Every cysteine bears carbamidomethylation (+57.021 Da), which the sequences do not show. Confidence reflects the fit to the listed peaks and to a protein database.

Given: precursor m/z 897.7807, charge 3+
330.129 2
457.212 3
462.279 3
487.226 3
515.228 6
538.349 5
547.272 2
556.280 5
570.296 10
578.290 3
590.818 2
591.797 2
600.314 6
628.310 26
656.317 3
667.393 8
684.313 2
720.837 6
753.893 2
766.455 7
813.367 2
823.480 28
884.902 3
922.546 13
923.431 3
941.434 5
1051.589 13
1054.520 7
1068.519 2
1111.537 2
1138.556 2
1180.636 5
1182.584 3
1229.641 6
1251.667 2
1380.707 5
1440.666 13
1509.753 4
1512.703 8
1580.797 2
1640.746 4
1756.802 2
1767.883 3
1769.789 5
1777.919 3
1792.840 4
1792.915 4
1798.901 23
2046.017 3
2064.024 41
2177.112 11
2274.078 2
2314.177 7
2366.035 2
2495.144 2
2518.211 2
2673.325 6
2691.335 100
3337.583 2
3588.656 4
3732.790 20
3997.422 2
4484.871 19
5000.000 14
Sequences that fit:
1) TFEHLPSEIGAEEAEEVGVEHLLR (0.99)
PTMs: none; Molecular formula: C118H183N31O41; Calculated monoisotopic mass: 2690.3188 Da; Precursor mass error: +0.6 ppm; Bond coverage: 16 of 23; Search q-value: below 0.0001; Precursor neutral mass: 2690.320 Da; Order not fixed by the main ion series: T1-E3, P6-E8, H21-R24
Labelled peaks:
330.129 2 internal-AEE
457.212 3 ?
462.279 3 ?
487.226 3 ?
515.228 6 b4
538.349 5 y4
547.272 2 b10-H2O^2
556.280 5 b10^2
570.296 10 ?
578.290 3 ?
590.818 2 y10^2
591.797 2 b11^2
600.314 6 a5
628.310 26 b5
656.317 3 b12^2
667.393 8 y5
684.313 2 ?
720.837 6 b13^2
753.893 2 ?
766.455 7 y6
813.367 2 ?
823.480 28 y7
884.902 3 ?
922.546 13 y8
923.431 3 b8-H2O
941.434 5 b8
1051.589 13 y9
1054.520 7 b9
1068.519 2 ?
1111.537 2 b10
1138.556 2 ?
1180.636 5 y10
1182.584 3 b11
1229.641 6 ?
1251.667 2 y11
1380.707 5 y12
1440.666 13 b13
1509.753 4 y13
1512.703 8 ?
1580.797 2 y14
1640.746 4 b15
1756.802 2 ?
1767.883 3 ?
1769.789 5 b16
1777.919 3 ?
1792.840 4 ?
1792.915 4 ?
1798.901 23 ?
2046.017 3 y19-H2O
2064.024 41 y19
2177.112 11 y20
2274.078 2 ?
2314.177 7 y21
2366.035 2 ?
2495.144 2 ?
2518.211 2 ?
2673.325 6 ?
2691.335 100 parent
3337.583 2 ?
3588.656 4 ?
3732.790 20 ?
3997.422 2 ?
4484.871 19 ?
5000.000 14 ?

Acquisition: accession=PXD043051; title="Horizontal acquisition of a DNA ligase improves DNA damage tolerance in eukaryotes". The specimen is from Adineta vaga. Recorded for this sample: material: whole animal soluble protein extract. The enzyme used for digestion was trypsin. Measurements were performed with timsTOF Pro as the instrument.